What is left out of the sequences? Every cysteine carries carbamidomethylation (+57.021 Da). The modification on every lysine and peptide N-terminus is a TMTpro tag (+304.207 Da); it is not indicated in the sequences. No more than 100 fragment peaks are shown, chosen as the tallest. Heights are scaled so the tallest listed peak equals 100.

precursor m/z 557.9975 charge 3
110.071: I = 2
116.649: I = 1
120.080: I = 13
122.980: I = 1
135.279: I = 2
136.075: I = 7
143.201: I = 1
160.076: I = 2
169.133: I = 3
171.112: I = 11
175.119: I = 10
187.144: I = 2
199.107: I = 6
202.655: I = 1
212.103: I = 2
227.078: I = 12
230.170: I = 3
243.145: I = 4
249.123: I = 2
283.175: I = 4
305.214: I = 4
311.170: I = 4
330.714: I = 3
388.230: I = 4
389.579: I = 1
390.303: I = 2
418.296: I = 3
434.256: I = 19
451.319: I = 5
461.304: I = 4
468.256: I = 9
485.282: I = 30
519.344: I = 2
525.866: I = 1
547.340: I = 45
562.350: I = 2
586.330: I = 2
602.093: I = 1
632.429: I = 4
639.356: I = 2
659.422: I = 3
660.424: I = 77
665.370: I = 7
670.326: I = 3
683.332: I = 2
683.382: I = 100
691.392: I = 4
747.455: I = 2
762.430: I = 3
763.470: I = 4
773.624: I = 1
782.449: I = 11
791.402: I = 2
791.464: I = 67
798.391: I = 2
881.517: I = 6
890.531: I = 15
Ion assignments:
- y1, 175.119
- y4, 388.230
- y5, 485.282
- y5^2, 243.145
- y6, 586.330
- y7, 683.382
- y8, 782.449
- y9, 881.517
- b1, 434.256
- b2, 547.340
- b3, 660.424
- b4, 791.464
- b5, 890.531
- y5-NH3, 468.256
- y7-H2O, 665.370
- a2, 519.344
- a3, 632.429
- a4, 763.470
- internal PT-CO, 171.112
- internal PT, 199.107
- internal PGG, 212.103
- internal PGGV, 311.170
- intact tag, 305.214
Suggested sequence: EIIMVVPTPGGVR, probability 0.99
Elemental formula: C69[13C]7H131N17[15N]2O20S
Calculated monoisotopic mass: 1670.9714 Da
Share of listed intensity explained: 81%
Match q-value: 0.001
Precursor neutral mass: 1670.971 Da
Order not shown by the fragments: G10-V12

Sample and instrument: Digested with trypsin. MS instrument: Orbitrap Exploris 480. Where isotope peaks gave a fragment's charge, it was converted to its singly charged m/z.